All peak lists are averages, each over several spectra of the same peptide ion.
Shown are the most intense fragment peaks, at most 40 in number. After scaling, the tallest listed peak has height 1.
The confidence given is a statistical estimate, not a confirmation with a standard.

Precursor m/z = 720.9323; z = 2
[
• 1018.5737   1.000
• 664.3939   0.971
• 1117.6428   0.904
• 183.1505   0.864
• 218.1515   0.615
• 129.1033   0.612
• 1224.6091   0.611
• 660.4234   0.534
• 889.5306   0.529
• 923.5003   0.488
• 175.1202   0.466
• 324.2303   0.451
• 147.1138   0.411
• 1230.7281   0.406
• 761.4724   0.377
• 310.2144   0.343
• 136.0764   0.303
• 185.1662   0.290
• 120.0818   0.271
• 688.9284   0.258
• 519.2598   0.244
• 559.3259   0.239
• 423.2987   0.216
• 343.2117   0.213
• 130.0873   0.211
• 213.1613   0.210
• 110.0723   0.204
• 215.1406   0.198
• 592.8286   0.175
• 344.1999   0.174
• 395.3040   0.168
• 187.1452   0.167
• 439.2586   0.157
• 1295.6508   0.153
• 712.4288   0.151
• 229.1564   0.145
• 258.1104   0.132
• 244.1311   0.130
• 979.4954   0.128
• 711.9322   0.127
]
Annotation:
175.1202,y1 +R
660.4234,y5
761.4724,y6 +T
889.5306,y7 +Q
1018.5737,y8 +E
1117.6428,y9 +V
559.3259,y9^2
1230.7281,y10 +I
664.3939,y11^2 +P
324.2303,b3 +LPI
423.2987,b4 +V
183.1505,a2
395.3040,a4
711.9322,prec-18^2
712.4288,prec-17^2
185.1662,internal-IV-28
213.1613,internal-IV
258.1104,internal-EQ
310.2144,internal-PIV
439.2586,internal-PIVE
120.0818,imm(F)
Best candidate: LPIVEQTPLFKR
Match probability: 99%
Cleavages seen: 8 of 11; Source protein: Histidine--tRNA ligase (hisS, P60906); Order taken from the database: P8-K11

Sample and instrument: Sample source (organism): Escherichia coli. Fragmentation was done with HCD.